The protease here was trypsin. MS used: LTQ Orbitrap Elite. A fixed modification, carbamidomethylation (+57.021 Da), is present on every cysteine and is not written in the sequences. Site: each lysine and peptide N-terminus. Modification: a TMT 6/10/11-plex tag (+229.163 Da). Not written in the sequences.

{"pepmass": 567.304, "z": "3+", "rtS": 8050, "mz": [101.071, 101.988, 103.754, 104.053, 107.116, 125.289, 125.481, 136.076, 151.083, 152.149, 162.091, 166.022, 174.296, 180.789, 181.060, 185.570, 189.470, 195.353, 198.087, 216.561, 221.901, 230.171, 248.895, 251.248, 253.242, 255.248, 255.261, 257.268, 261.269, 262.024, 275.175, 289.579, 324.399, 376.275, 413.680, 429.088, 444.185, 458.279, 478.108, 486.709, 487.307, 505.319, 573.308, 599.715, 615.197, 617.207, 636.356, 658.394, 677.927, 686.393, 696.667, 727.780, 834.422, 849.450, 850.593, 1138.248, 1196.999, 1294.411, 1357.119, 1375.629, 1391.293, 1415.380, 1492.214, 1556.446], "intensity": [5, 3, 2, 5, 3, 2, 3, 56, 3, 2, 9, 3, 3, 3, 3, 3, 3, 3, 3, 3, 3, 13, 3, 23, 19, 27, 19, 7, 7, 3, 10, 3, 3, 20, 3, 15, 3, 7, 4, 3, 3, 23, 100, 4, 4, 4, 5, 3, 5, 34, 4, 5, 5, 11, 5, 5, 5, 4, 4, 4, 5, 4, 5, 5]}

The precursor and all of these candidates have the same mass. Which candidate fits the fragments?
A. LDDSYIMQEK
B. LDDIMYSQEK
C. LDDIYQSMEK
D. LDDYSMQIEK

Answer: C
Totals of matched b and y ions: 4 for A, 5 for B, 7 for C and 4 for D.

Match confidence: 99%
Peak annotations:
101.071 → imm. Q
104.053 → imm. M
136.076 → imm. Y
230.171 → cleaved tag
376.275 → y(1)
458.279 → b(2)
487.307 → y(2)-H2O
505.319 → y(2)
573.308 → b(3)
636.356 → y(3)
658.394 → a(4)
686.393 → b(4)
834.422 → y(5)-NH3
849.450 → b(5)